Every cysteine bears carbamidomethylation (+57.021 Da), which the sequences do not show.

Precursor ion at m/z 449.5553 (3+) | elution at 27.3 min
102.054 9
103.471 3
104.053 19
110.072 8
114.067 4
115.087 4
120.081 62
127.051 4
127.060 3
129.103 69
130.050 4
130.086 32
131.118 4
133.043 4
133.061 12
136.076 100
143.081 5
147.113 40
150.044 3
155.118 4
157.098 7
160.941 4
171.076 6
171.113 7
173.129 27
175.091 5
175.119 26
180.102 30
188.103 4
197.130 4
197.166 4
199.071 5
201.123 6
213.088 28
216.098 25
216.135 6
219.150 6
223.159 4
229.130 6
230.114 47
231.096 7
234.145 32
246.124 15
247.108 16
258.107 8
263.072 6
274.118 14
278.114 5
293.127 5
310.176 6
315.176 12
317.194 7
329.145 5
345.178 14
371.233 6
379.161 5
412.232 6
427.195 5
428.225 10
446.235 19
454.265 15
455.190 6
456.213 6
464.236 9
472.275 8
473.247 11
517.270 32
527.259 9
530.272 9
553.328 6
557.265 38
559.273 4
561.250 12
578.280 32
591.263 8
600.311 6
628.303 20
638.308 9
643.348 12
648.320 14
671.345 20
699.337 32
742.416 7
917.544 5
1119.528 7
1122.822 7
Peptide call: RAEAEAAMAEAAR
P(correct): 0.99
Other contenders: none in contention
Chemical formula: C53H91N19O20S | From protein: Treponemal membrane protein (TPE_0311, S5ZJS7) | Location: 274-286 | Observed mass: 1345.644 Da | Residues the ladder does not order: R1-A2, E3-A4
Annotated peaks: 557.265 -> b5, 699.337 -> b7, 517.270 -> y5, 175.119 -> y1, 628.303 -> b6, 671.345 -> a7, 446.235 -> y4, 104.053 -> immonium M, 648.320 -> y6, 428.225 -> b4, 102.054 -> immonium E, 317.194 -> y3, 1119.528 -> y11, 600.311 -> a6, 229.130 -> y2-NH3

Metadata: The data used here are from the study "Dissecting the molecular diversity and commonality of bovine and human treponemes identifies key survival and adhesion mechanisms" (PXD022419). Sample details: organism: Treponema pedis; material: cell pellet. Digestion of the proteins employed trypsin. Acquired on Q Exactive.